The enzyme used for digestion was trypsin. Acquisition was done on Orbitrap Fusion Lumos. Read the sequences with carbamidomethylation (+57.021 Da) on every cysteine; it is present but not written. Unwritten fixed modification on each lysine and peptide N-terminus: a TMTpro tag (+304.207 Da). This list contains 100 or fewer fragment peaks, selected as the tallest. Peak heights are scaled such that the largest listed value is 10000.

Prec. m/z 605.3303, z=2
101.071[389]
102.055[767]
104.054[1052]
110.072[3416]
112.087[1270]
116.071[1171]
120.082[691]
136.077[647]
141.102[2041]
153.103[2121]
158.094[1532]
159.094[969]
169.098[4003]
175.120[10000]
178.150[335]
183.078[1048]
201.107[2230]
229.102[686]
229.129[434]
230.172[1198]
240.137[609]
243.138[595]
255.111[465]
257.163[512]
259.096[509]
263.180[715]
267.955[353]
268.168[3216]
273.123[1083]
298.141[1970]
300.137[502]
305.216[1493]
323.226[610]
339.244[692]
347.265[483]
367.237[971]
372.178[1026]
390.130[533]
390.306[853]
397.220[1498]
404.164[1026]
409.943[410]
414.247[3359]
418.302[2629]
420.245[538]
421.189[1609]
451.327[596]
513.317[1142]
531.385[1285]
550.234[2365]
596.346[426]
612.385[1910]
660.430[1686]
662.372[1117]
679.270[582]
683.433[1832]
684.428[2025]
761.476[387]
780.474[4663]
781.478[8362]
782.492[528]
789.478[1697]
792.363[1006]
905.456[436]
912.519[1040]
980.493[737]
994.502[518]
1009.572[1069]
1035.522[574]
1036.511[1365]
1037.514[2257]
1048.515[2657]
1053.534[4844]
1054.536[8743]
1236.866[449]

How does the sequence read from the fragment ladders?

The precursor m/z of 605.3303 at charge 2+ translates to a neutral mass of 1208.646 Da.

For the y series, read from the C-terminus and start from water plus a proton (19.018):
y1 175.120: +156.102 = R
y3 421.189: +246.069 = a gap (could be D + M, in either order)
y4 550.234: +129.045 = E
y5 679.270: +129.036 = E
y6 792.363: +113.093 = L/I
Subtract the last y ion from the whole peptide (MH+): 417.29 = L/I with the terminal +304.21

b ions in order from the N-terminus, measured from a proton (1.007):
b1 418.302: +417.295 = L/I with the terminal +304.21
b2 531.385: +113.083 = L/I
b3 660.430: +129.045 = E
b4 789.478: +129.048 = E
What is left from the last b ion to MH+ less water: 402.16 = an unassigned stretch

The steps fix LLEE[gap 246.069]R, where a mass stands for residues that they leave open. I and L are not distinguished.

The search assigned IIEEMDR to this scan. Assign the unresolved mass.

246.069 = MD (calculated 246.067)
Peptide mass: 1208.640 Da (calculated).

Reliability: good
Peak assignments: y1 at 175.120, y3 at 421.189, y4 at 550.234, y5 at 679.270, y6 at 792.363, b1 at 418.302, b2 at 531.385, b3 at 660.430, b4 at 789.478, y1-NH3 at 158.094, y2-NH3 at 273.123, y3-NH3 at 404.164, a1 at 390.306, a4 at 761.476, internal-IEE at 372.178, immonium E at 102.055, immonium M at 104.054, immonium R-NH3 at 112.087, cleaved tag at 305.216